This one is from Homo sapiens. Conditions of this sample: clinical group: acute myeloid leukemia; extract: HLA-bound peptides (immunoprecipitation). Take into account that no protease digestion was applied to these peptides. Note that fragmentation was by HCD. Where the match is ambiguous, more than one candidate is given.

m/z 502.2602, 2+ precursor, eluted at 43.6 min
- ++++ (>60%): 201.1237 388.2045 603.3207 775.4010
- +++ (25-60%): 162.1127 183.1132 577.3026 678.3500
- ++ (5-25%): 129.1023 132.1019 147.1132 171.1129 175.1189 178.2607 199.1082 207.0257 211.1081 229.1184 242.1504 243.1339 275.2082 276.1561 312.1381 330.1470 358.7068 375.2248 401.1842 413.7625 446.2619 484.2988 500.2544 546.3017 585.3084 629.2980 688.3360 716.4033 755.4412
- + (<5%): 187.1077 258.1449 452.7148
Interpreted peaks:
147.1132	y1
276.1561	y2
375.2248	y3
446.2619	y4
577.3026	y5
678.3500	y6
775.4010	y7
388.2045	y7^2+
229.1184	b2
629.2980	b6
129.1023	y1-18
258.1449	y2-18
211.1081	b2-18
201.1237	a2
171.1129	int AV
199.1082	int PT
312.1381	int PTM-18
330.1470	int PTM
401.1842	int PTMA
500.2544	int PTMAV
Putative peptide: EVPTMAVEK (0.99)
Mods: none
Molecular formula: C43H74N10O15S
Calculated monoisotopic mass: 1002.5056 Da
Matched intensity: 65%
Protein match: DNA-directed RNA polymerases I and III subunit RPAC1 (POLR1C, O15160)
Protein positions: 83-91
Measured neutral mass: 1002.506 Da
Stretches of unproven order: E1-V2